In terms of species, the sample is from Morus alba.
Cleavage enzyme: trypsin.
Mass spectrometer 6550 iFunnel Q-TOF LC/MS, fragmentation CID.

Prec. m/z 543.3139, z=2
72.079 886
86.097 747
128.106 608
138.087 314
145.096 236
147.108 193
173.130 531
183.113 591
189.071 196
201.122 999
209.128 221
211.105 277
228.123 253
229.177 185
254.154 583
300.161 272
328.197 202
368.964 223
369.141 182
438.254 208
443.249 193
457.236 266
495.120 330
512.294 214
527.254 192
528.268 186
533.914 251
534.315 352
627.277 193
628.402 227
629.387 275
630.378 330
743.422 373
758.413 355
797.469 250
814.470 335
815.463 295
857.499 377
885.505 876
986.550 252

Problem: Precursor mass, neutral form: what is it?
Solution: (m/z − 1.00728) × 2 = 1084.613 Da.

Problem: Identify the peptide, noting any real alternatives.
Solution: VTAADLSLAPK - high

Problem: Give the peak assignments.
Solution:
y6 628.402
y7 +D 743.422
y8 +A 814.470
y9 +A 885.505
y9^2 443.249
y10 +T 986.550
b2 +VT 201.122
b2-18 183.113
b3-18 254.154
a2 173.130
precursor-18^2 534.315
imm V 72.079
imm L/I 86.097

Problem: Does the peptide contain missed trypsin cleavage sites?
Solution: None present.